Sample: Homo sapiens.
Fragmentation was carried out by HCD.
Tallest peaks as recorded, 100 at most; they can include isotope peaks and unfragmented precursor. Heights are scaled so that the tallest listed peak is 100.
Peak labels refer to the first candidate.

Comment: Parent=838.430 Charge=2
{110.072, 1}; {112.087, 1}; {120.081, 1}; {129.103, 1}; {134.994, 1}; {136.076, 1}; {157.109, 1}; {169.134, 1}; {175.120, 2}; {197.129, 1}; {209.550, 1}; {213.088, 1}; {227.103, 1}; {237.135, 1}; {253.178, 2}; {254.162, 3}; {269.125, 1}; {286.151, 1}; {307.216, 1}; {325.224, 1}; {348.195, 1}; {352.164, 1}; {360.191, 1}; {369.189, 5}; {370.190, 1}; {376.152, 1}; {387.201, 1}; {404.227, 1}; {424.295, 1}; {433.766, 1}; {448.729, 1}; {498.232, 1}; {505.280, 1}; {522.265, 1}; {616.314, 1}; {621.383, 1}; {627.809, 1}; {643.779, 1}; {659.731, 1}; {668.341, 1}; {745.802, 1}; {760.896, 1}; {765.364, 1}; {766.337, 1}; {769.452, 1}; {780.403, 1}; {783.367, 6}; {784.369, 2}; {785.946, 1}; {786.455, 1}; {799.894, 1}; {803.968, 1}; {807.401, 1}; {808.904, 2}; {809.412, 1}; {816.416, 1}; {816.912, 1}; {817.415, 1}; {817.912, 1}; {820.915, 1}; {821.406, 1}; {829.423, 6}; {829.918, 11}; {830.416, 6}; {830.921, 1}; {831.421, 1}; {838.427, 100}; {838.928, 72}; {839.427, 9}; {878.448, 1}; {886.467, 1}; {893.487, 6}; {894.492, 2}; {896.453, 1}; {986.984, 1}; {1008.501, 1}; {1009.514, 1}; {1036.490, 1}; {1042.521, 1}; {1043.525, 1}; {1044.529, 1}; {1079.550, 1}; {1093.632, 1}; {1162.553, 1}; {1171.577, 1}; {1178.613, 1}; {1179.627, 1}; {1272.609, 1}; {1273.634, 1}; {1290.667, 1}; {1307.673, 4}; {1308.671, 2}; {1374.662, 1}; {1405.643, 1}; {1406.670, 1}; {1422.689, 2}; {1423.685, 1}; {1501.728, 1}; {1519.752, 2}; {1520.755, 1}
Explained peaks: parent 2+ at 838.43 | parent 2+ isotope at 838.93 | parent-NH3 2+ at 829.92 | parent 2+ 2nd isotope at 839.43 | y7 at 893.49 | parent-NH3 2+ isotope at 830.42 | b7 at 783.37 | parent-H2O 2+ at 829.42 | b3 at 369.19 | y11 at 1307.67 | b2 at 254.16 | y11 isotope at 1308.67 | y1 at 175.12 | y12 at 1422.69 | y7 isotope at 894.49 | y13 at 1519.75 | b7 isotope at 784.37 | y1-H2O at 157.11 | y12 isotope at 1423.69 | b8 at 896.45 | parent-NH3 2+ 2nd isotope at 830.92 | y13 isotope at 1520.76 | b10 at 1171.58 | y10 at 1178.61 | b4 at 498.23 | imm. F at 120.08 | b7-NH3 at 766.34 | y10 isotope at 1179.63 | b6 at 668.34 | b9 at 1043.53 | y8 at 1008.50 | y2-NH3 at 286.15 | b9 isotope at 1044.53 | y9 at 1079.55 | y6 at 780.40 | b13 at 1501.73 | b3 isotope at 370.19 | b7-H2O at 765.36 | b9 2+ at 522.27 | b11 at 1272.61 | b8 2+ at 448.73 | b2-NH3 at 237.14 | internal PD at 213.09 | b3-NH3 at 352.16 | y5-NH3 at 616.31 | y3-NH3 at 387.20 | b8-H2O at 878.45 | imm. R-NH3 at 112.09 | y3 at 404.23 | parent-NH3 2+ 3rd isotope at 831.42 | b11-H2O 2+ at 627.81 | y4 at 505.28
Candidate: RPDEVADLFQTTQR
Assignment confidence: 99%
PTMs: none
Molecular formula: C71H114N22O25
Explained intensity: 93%
Bonds covered: 12 of 13